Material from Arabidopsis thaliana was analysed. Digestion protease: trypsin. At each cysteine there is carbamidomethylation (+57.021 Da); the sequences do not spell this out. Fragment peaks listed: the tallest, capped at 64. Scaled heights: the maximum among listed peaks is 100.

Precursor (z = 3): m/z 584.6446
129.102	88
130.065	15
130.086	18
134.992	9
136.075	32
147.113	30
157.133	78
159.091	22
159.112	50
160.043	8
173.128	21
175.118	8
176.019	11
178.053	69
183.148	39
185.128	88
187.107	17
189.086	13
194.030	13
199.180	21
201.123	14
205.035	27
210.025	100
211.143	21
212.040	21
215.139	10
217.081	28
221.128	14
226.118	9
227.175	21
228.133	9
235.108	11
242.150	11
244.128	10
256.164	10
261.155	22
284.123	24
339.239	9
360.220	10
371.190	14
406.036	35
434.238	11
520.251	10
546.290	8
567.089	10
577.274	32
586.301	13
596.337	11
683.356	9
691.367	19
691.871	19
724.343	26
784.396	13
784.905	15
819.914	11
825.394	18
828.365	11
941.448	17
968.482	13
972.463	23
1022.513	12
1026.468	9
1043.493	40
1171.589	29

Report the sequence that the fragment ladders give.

The precursor ion at m/z 584.6446 carries charge 3+, so its neutral mass is 1750.912 Da.

y ions, from the C-terminus, starting at water plus a proton (19.018):
y1 147.113: +128.095 = K
y2 261.155: +114.042 = N
y3 360.220: +99.065 = V
y4 520.251: +160.031 = C(+57.02)
y5 577.274: +57.023 = G
y6 724.343: +147.069 = F
y7 825.394: +101.051 = T
y8 972.463: +147.069 = F
y9 1043.493: +71.030 = A
y10 1171.589: +128.096 = K
Mass difference, last y ion to MH+: 580.33 = an unassigned stretch

We read the b series from the N-terminus, starting from a proton (1.007):
b2 185.128: +184.121 = a mass that would fit A + L/I
b3 256.164: +71.036 = A
b4 371.190: +115.026 = D

Between the cleavages of b 371.190 and y 1171.589, by the precursor mass: 210.15 = a mass that would fit L/I + P

Partial sequence: (184.121 Da)AD(210.15 Da)KAFTFGCVNK.

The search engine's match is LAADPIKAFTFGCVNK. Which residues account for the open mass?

184.121 = LA (calculated 184.121)
210.15 = PI (calculated 210.137)
Whole peptide: calculated 1750.908 Da, measured 1750.912.

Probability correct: 99%
Annotation:
* 129.102 = y1-H2O+
* 130.086 = y1-NH3+
* 147.113 = y1+
* 157.133 = a2+
* 185.128 = b2+
* 244.128 = y2-NH3+
* 256.164 = b3+
* 261.155 = y2+
* 284.123 = int(ADP)
* 339.239 = int(PIK)
* 360.220 = y3+
* 371.190 = b4+
* 520.251 = y4+
* 577.274 = y5+
* 586.301 = y10++
* 691.367 = y12++
* 691.871 = y12++ isotope
* 724.343 = y6+
* 784.396 = y14++
* 819.914 = y15++
* 825.394 = y7+
* 972.463 = y8+
* 1026.468 = y9-NH3+
* 1043.493 = y9+
* 1171.589 = y10+